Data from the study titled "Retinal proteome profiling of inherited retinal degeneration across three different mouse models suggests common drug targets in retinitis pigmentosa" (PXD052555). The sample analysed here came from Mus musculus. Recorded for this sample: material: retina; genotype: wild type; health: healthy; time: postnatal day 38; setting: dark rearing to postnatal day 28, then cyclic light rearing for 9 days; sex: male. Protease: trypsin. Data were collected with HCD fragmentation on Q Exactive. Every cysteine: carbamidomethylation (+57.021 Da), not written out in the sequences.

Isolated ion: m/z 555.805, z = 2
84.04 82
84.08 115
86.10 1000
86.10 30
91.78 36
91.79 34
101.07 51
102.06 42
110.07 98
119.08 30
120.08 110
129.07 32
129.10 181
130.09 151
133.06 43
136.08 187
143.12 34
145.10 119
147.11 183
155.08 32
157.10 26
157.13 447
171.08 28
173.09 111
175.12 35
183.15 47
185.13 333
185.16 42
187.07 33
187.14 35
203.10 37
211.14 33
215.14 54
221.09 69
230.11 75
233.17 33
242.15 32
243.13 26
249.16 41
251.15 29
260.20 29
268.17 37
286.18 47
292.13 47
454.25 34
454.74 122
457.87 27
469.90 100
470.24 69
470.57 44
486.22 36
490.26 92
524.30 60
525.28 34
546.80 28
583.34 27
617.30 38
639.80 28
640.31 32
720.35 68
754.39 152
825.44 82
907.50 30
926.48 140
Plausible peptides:
1) LATATETYIK, 0.99
PTMs: none | Elemental formula: C50H83N11O17 | Monoisotopic mass: 1109.5968 Da | Bond coverage: 6 of 9 | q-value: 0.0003 | Protein: Unconventional myosin-Va (Myo5a, Q99104) | Position in protein: 380-389
Labelled peaks: 147.11: y1, 260.20: y2, 524.30: y4, 754.39: y6, 825.44: y7, 926.48: y8, 185.13: b2, 286.18: b3, 129.10: y1-H2O, 130.09: y1-NH3, 454.74: y8-H2O++, 490.26: y9-H2O++, 268.17: b3-H2O, 157.13: a2, 546.80: precursor-H2O++, 145.10: internal-AT-CO, 155.08: internal-AT-H2O, 173.09: internal-AT, 84.04: Imm-E-H2O, 84.08: Imm-K-NH3, 86.10: Imm-L/I, 102.06: Imm-E, 136.08: Imm-Y